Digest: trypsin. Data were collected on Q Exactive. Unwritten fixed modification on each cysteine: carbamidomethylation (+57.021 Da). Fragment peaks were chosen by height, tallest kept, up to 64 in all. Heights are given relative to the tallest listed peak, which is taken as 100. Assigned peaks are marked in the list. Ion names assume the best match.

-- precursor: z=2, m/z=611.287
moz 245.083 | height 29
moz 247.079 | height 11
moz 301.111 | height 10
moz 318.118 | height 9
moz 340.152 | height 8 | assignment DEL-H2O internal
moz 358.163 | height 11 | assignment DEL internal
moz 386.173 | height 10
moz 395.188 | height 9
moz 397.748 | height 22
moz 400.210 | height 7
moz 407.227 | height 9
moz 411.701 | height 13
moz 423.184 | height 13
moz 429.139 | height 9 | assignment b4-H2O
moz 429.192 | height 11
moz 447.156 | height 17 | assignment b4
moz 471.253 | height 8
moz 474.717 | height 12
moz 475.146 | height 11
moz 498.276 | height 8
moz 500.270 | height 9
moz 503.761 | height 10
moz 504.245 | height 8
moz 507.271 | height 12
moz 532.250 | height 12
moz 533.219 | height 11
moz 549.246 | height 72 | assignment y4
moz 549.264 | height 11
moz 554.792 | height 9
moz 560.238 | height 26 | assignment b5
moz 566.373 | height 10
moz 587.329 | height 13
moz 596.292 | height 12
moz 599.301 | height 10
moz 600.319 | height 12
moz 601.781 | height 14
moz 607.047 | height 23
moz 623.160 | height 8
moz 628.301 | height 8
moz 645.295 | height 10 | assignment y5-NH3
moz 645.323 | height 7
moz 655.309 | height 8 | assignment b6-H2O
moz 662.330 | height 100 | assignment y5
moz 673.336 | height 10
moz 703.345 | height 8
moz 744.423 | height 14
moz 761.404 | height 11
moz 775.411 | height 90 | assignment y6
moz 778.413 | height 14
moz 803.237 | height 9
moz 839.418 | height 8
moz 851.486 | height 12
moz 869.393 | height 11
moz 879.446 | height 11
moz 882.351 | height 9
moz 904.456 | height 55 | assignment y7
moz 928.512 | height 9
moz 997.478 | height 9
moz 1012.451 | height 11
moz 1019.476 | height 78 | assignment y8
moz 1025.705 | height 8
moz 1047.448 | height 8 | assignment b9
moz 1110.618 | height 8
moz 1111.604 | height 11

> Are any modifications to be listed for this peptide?
Modifications to report: none.

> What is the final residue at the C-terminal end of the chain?
Arginine (R).

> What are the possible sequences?
AMDELLQMDR
ID confidence: 99%
Next best: none

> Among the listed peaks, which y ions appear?
y4, y5, y6, y7 and y8.